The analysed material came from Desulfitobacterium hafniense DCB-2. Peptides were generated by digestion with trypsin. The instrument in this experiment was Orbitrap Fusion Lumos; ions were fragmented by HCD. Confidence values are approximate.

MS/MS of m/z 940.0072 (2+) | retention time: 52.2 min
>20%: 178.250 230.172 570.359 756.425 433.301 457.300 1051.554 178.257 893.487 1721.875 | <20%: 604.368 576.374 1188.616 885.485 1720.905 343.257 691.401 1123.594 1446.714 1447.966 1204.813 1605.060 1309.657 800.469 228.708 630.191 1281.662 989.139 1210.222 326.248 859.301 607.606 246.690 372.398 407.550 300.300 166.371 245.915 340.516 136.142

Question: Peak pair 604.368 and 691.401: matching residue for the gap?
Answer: That is a gap of 87.033, so it matches serine (S) (residue mass 87.032).

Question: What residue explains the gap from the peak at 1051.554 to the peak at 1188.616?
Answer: The interval measures 137.062 and matches histidine (H), residue mass 137.059.

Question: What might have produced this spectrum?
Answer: (tmt)-LNFSHGTHGEHGK(tmt) (confidence 99%)

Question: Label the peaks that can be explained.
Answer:
- 230.17: cleaved tag
- 343.26: b1+
- 433.30: y2+
- 457.30: b2+
- 570.36: y3+
- 576.37: a3+
- 604.37: b3+
- 691.40: b4+
- 756.43: y5+
- 885.49: b6+
- 893.49: y6+
- 1051.55: y8+
- 1123.59: b8+
- 1188.62: y9+
- 1281.66: a10+
- 1309.66: b10+
- 1446.71: b11+

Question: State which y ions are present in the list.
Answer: y2, y3, y5, y6, y8 and y9.

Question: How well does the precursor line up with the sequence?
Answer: m/z calculated: 940.0024. Resulting error: +5.1 ppm.